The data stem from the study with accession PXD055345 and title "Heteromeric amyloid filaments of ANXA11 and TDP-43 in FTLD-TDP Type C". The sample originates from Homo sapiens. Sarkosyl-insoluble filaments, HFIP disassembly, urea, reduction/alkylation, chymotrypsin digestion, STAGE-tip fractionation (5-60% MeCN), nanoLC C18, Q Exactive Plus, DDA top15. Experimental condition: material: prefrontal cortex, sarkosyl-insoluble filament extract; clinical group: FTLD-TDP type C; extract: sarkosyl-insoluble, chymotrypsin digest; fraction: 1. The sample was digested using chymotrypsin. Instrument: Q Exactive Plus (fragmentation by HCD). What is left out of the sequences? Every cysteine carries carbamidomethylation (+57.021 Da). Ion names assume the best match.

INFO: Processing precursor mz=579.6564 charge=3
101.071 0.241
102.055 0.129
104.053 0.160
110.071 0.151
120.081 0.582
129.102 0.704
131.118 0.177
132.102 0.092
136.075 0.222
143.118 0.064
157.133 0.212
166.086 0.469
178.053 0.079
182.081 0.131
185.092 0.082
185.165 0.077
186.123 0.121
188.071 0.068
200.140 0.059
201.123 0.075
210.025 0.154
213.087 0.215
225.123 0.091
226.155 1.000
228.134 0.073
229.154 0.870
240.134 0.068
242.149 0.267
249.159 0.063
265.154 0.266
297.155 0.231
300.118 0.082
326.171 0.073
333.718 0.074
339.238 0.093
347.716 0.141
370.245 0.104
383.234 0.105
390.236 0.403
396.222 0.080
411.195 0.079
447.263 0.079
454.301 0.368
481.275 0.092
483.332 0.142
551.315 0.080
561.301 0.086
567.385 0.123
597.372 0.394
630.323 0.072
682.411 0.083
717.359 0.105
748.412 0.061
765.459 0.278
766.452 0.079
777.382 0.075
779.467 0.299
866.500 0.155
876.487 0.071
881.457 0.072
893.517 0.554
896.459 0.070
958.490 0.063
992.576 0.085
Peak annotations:
- y1, 132.102
- y2, 229.154
- y4, 454.301
- y5, 567.385
- y6, 682.411
- y7, 779.467
- y7(2+), 390.236
- y8, 866.500
- y13(2+), 748.412
- b2, 242.149
- b3, 370.245
- b4, 483.332
- y3-H2O, 339.238
- b2-NH3, 225.123
- internal SPD, 300.118
- internal PDL, 326.171
- internal PDLPK, 551.315
- Q immonium, 101.071
- E immonium, 102.055
- M immonium, 104.053
Suggested sequence: LQKLQMESPDLPKPL
Assignment confidence: very strong
PTMs: none | Intensity explained: 33% | Cleavages seen: 10 of 14 | From protein: Cyclin-dependent kinase 18 (CDK18, Q07002) | Organism: Homo sapiens | Stretches of unproven order: L1-Q2, Q5-E7, P12-K13